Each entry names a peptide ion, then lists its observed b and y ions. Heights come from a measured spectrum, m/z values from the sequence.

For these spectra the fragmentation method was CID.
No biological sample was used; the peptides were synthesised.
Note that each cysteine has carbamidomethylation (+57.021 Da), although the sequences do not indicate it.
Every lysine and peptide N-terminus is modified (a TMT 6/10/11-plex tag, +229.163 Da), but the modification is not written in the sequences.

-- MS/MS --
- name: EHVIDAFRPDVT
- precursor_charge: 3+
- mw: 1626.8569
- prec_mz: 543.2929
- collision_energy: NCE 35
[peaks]
754.907[100] (b11++), 496.272[55] (b2), 920.447[55] (y8), 412.229[50] (b5++), 595.340[43] (b3), 298.174[32] (b3++), 354.716[27] (b4++), 447.748[23] (b6++), 705.372[23] (b10++), 599.333[21] (b8++)
734.383[19] (y6), 805.420[18] (y7), 517.269[13] (y9++), 1033.531[13] (y9), 431.214[7] (y4), 587.315[7] (y5), 248.639[6] (b2++), 521.282[5] (b7++), 359.213[3] (b1), 566.803[3] (y10++)
823.451[2] (b5), 708.424[1] (b4)

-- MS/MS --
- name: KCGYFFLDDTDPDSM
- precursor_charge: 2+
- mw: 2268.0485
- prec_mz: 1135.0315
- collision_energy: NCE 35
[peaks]
910.950[100] (b11++), 745.399[27] (b8++), 802.913[26] (b9++), 1016.990[22] (b13++), 804.480[6] (b3), 1060.506[6] (b14++), 687.886[5] (b7++), 853.437[4] (b10++), 1114.612[4] (b5), 449.170[3] (y4)
967.544[3] (b4), 1261.680[3] (b6), 1374.764[3] (b7), 1489.791[3] (b8), 1820.893[3] (b11), 587.428[2] (b1), 959.477[2] (b12++), 1008.383[2] (y9), 1604.818[2] (b9), 747.459[1] (b2)

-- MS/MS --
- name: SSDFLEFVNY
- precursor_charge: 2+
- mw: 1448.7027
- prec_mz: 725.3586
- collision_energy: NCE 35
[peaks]
1154.593[100] (b8), 908.456[91] (b6), 1055.525[47] (b7), 296.124[34] (y2), 779.414[21] (b5), 542.261[19] (y4), 395.193[8] (y3), 671.304[8] (y5), 666.330[7] (b4), 519.261[6] (b3)
784.388[2] (y6), 1268.636[2] (b9)

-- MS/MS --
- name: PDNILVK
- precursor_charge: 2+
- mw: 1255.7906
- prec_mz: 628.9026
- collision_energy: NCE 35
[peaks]
442.250[100] (b2), 815.555[89] (y5), 376.276[45] (y1), 588.428[39] (y3), 782.461[30] (b5), 881.529[29] (b6), 669.377[28] (b4), 475.344[27] (y2), 556.293[24] (b3), 701.512[18] (y4)
930.582[4] (y6)

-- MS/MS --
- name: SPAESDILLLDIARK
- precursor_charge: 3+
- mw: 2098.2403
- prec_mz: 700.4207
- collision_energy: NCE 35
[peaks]
892.030[100] (y14++), 642.434[51] (y9++), 358.753[40] (y4++), 816.394[31] (b6), 317.202[16] (b1), 743.464[15] (y11++), 929.478[12] (b7), 1383.757[11] (b11), 376.276[10] (y1), 614.335[10] (b4)
862.493[10] (b14++), 716.498[9] (y4), 843.504[8] (y13++), 1042.562[8] (b8), 831.525[7] (y5), 944.609[6] (y6), 585.892[5] (y8++), 807.985[5] (y12++), 485.292[4] (b3), 1155.646[4] (b9)
472.808[3] (y6++), 1057.693[3] (y7), 416.266[2] (y5++), 603.414[2] (y3), 1283.861[2] (y9), 414.255[1] (b2), 529.350[1] (y7++), 532.377[1] (y2), 1170.777[1] (y8)

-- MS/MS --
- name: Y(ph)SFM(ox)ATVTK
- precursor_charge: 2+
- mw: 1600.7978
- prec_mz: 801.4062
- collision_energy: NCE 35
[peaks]
376.276[100] (y1), 748.477[82] (y5), 477.323[73] (y2), 677.440[51] (y4), 576.392[47] (y3), 473.200[46] (b1), 854.336[33] (b4), 1129.612[31] (y8), 925.373[29] (b5), 1226.537[29] (b8)
707.300[27] (b3), 560.232[24] (b2), 895.512[16] (y6), 1042.580[13] (y7), 1125.489[13] (b7), 1026.421[3] (b6), 374.742[1] (y5++), 448.260[1] (y6++), 521.794[1] (y7++)

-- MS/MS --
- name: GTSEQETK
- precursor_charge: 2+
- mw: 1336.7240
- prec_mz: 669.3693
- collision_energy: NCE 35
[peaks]
477.323[100] (y2), 861.415[87] (b6), 604.314[77] (b4), 376.276[52] (y1), 734.425[48] (y4), 950.499[37] (y6), 962.463[34] (b7), 732.373[33] (b5), 863.467[26] (y5), 475.271[24] (b3)
606.366[24] (y3), 1051.547[18] (y7), 388.239[16] (b2), 287.192[9] (b1), 475.753[7] (y6++)

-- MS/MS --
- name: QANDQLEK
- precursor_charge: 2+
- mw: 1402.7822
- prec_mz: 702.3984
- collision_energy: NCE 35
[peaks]
658.336[100] (b4), 746.461[63] (y4), 1046.568[41] (y7), 1028.521[30] (b7), 376.276[29] (y1), 975.531[22] (y6), 358.229[18] (b1), 505.318[16] (y2), 543.309[16] (b3), 861.488[15] (y5)
899.478[13] (b6), 786.394[12] (b5), 429.266[11] (b2), 618.402[11] (y3), 488.269[3] (y6++), 523.788[3] (y7++)

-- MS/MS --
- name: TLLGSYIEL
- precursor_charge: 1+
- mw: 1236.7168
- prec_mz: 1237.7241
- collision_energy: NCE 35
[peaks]
1106.630[100] (b8), 977.587[92] (b7), 864.503[69] (b6), 701.440[30] (b5), 557.386[23] (b3), 614.407[16] (b4), 444.302[13] (b2), 907.513[3] (y8), 794.429[1] (y7)

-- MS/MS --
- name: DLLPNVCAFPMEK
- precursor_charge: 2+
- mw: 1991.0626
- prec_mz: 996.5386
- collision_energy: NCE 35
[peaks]
1421.712[100] (y10), 571.365[83] (b3), 733.412[79] (y4), 458.281[42] (b2), 1111.548[31] (y7), 881.529[30] (b6), 345.197[29] (b1), 1112.597[29] (b8), 880.480[27] (y5), 951.517[26] (y6)
1259.666[25] (b9), 376.276[17] (y1), 782.461[11] (b5), 1210.616[11] (y8), 636.359[9] (y3), 1041.560[9] (b7), 505.318[7] (y2), 1534.796[7] (y11), 1616.801[7] (b12), 711.360[6] (y10++)
1647.880[5] (y12), 1324.659[4] (y9), 1356.718[4] (b10), 1487.759[3] (b11), 668.418[2] (b4), 767.902[2] (y11++), 605.812[1] (y8++)

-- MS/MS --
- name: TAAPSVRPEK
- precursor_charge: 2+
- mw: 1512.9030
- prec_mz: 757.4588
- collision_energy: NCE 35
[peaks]
1041.625[100] (y7), 473.292[75] (b3), 402.255[66] (b2), 570.345[59] (b4), 602.371[51] (y3), 1183.700[37] (y9), 1112.662[31] (y8), 331.218[29] (b1), 376.276[28] (y1), 912.546[24] (b7)
1138.642[24] (b9), 657.377[18] (b5), 456.777[17] (b7++), 521.316[11] (y7++), 556.835[11] (y8++), 592.353[9] (y9++), 505.318[6] (y2), 944.573[5] (y6), 857.541[3] (y5), 429.274[2] (y5++)

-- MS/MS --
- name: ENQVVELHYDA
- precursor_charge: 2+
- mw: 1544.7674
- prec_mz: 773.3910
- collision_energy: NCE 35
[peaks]
728.867[100] (b10++), 1041.578[94] (b7), 589.822[87] (b8++), 928.494[66] (b6), 700.383[40] (b4), 671.354[37] (b9++), 799.451[25] (b5), 505.204[19] (y4), 618.288[13] (y5), 747.331[10] (y6)
601.314[9] (b3), 1178.637[4] (b8), 846.399[3] (y7), 945.468[3] (y8), 359.213[2] (b1), 368.145[2] (y3), 473.256[2] (b2), 1187.569[1] (y10)